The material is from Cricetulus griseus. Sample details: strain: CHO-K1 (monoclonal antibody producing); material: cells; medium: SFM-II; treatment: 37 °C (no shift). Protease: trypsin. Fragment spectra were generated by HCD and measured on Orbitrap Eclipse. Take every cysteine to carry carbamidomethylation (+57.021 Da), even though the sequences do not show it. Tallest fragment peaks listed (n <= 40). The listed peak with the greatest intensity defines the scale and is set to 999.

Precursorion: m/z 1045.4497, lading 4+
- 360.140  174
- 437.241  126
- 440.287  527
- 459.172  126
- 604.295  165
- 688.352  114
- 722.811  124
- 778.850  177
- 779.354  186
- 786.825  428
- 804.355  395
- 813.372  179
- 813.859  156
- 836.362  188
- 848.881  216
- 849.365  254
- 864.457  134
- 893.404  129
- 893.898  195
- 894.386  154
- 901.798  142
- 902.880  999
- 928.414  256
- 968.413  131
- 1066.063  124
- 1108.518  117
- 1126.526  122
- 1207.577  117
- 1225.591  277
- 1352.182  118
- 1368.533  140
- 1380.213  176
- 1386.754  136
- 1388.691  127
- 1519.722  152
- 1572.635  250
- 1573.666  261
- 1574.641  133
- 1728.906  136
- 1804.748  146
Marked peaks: 360.140 internal-TEE, 437.241 internal-PPLE, 902.880 y16++, 928.414 b9, 968.413 y17++, 1108.518 b11-H2O, 1126.526 b11, 1207.577 b12-H2O, 1225.591 b12, 1368.533 y12, 1804.748 y16
ID: LGLGIDEDDPTVDDTSAAVTEEMPPLEGDDDTSRMEEVD (possible, 60%) / anything else (possible, 40%)